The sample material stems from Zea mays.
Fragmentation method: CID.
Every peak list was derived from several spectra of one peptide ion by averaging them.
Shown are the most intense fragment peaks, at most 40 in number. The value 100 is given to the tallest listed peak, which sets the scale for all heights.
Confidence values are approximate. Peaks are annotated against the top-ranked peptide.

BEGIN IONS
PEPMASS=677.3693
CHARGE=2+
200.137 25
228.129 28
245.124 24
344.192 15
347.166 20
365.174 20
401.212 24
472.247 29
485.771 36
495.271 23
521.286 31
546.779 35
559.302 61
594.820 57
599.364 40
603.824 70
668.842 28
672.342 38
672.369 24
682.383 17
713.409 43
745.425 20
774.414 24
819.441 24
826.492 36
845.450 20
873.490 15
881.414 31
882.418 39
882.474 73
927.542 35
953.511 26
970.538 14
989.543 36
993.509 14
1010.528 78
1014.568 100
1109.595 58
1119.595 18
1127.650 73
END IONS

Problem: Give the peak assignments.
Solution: y(3) +QAF = 365.174; y(6) +HGI = 672.342; y(8) +PL = 882.474; y(9) +A = 953.511; y(10) +G = 1010.528; y(11) +V = 1109.595; y(12) 2+ +P = 603.824; b(2) +FP = 245.124; b(3) +V = 344.192; b(4) +G = 401.212; b(5) +A = 472.247; b(7) +PL = 682.383; b(8) +H = 819.441; b(10) +GI = 989.543; b(10) 2+ = 495.271; b(11) 2+ +Q = 559.302; b(12) 2+ +A = 594.820; y(3)-H2O = 347.166; y(10)-NH3 = 993.509; y(11)-NH3 2+ = 546.779; p-NH3 2+ = 668.842; int VGA = 228.129

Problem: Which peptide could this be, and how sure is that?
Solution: FPVGAPLHGIQAF, 0.99

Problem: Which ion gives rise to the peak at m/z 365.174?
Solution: It is y(3) at m/z 365.174: the last 3 residues (QAF), charge 1+.

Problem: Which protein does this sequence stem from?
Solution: Zeta-carotene desaturase, chloroplastic/chromoplastic (ZDS1, Q9ZTP4), residues 164 to 176.

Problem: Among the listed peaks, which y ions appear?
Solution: y3, y6, y8, y9, y10, y11 and y12.

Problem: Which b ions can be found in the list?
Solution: b2, b3, b4, b5, b7, b8, b10, b11 and b12.